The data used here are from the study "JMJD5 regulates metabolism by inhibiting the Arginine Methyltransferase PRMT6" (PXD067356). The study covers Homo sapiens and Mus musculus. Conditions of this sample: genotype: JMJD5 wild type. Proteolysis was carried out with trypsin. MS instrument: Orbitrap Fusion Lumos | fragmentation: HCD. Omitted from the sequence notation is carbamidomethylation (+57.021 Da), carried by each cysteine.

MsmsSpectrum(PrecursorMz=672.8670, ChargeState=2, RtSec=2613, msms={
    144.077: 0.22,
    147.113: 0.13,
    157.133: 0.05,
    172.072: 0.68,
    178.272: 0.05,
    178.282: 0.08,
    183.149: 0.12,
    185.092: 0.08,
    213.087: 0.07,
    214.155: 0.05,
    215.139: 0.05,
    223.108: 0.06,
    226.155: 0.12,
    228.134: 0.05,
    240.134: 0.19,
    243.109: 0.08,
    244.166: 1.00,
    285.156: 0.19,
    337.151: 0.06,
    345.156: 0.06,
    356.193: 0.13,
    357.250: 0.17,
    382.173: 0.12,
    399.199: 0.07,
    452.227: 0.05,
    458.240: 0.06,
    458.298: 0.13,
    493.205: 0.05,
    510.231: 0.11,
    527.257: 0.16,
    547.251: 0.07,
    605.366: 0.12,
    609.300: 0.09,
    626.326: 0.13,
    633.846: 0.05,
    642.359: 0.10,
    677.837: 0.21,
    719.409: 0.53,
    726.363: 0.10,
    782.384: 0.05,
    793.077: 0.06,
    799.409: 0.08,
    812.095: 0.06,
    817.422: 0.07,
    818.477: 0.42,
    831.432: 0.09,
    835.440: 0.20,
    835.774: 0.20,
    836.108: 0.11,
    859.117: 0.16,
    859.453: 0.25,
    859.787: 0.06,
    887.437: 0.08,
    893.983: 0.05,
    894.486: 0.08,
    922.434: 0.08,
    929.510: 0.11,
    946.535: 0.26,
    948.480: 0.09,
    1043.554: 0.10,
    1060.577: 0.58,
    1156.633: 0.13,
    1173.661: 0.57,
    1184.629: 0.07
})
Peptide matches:
  [Carbamyl]-QLNQVNFTLPK (90%)
PTMs: carbamylation on the N-terminus | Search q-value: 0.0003 | Source protein: Rab11 family-interacting protein 1 (RAB11FIP1, Q6WKZ4) | Organism: Homo sapiens | Precursor neutral mass: 1343.719 Da | Order not fixed by the main ion series: none
Assignments: 244.166 y2 | 172.072 b1 | 1060.577 y9 | 1173.661 y10 | 719.409 y6 | 818.477 y7 | 946.535 y8 | 144.077 a1 | 285.156 b2 | 357.250 y3 | 527.257 b4 | 626.326 b5 | 1156.633 y10-NH3 | 458.298 y4 | 147.113 y1 | 356.193 int(LNQ) | 226.155 y2-H2O | 382.173 b3-NH3 | 605.366 y5 | 929.510 y8-NH3 | 510.231 b4-NH3 | 1043.554 y9-NH3 | 609.300 b5-NH3 | 887.437 b7 | 243.109 int(NQ) | 399.199 b3 | 228.134 int(LN) | 215.139 int(TL)